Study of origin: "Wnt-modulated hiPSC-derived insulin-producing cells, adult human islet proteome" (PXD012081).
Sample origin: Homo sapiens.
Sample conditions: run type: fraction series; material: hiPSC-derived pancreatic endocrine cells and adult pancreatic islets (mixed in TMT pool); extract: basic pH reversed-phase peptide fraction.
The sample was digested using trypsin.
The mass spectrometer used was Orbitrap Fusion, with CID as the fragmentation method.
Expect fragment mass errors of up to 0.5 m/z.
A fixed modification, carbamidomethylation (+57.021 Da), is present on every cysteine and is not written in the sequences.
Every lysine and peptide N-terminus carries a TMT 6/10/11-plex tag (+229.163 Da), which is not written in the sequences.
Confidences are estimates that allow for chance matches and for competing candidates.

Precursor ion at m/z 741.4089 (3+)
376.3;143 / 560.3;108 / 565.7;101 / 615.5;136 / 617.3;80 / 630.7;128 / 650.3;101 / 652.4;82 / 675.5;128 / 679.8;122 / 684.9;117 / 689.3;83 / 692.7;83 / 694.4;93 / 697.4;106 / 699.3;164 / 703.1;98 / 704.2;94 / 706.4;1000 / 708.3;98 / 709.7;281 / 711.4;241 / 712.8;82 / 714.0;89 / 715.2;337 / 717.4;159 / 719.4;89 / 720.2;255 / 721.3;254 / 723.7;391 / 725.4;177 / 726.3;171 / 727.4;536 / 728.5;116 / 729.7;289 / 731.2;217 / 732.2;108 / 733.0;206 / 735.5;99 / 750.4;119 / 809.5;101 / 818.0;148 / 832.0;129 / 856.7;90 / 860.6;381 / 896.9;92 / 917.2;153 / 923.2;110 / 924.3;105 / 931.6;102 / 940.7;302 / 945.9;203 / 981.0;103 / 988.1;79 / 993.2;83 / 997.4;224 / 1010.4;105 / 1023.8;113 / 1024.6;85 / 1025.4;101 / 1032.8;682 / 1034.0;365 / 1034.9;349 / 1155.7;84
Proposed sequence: LSSARPGGLGSSSLYGLGASR 99%
Error: +1.4 ppm
Explained intensity: 35%
Backbone bonds with an ion: 11 of 20
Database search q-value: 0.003
Protein's organism: Homo sapiens
Observed mass: 2221.205 Da
Order not shown by the fragments: S3-A4, R5-S11, S13-L14, S20-R21
Explained peaks:
- y6, 560.3
- y7, 723.7
- y10, 1010.4
- y17++, 818.0
- y19++, 896.9
- y20++, 940.7
- b12++, 650.3
- b14++, 750.4
- b15++, 832.0
- b16++, 860.6
- b17++, 917.2
- b18++, 945.9
- b19++, 981.0
- y7-NH3, 706.4
- b5-NH3, 727.4
- p-H2O+++, 735.5
- b5-NH3 13C, 728.5